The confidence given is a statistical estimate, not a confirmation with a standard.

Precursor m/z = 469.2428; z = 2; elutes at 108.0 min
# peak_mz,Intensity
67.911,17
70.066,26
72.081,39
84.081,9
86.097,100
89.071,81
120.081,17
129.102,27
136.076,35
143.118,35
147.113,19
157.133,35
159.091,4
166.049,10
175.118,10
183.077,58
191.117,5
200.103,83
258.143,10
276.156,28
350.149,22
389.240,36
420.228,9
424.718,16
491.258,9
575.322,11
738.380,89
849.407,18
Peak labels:
147.113,y1 +K
276.156,y2 +E
389.240,y3 +L
575.322,y4 +W
738.380,y5 +Y
200.103,b2 +AQ
129.102,y1-H2O
258.143,y2-H2O
849.407,y6-NH3
424.718,y6-H2O++
183.077,b2-NH3
350.149,internal-YW
84.081,immonium K-NH3
86.097,immonium L/I
136.076,immonium Y
159.091,immonium W
Top hit: AQYWLEK 99%
Elemental formula: C45H64N10O12
Error: +0.6 ppm
Share of listed intensity explained: 66%
Bonds covered: 5 of 6
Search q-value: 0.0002
Organism: Pseudomonas putida
Order taken from the database: A1-Q2

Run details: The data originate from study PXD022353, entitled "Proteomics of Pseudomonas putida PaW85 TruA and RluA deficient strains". The sample was sourced from Pseudomonas putida KT2440. Experimental condition: strain: PaW85 (KT2440 isogenic); material: whole cells; genotype: truA deletion; medium: M9 glucose + casamino acids; time: mid-log phase. The proteins had been digested by trypsin. Run on LTQ Orbitrap XL.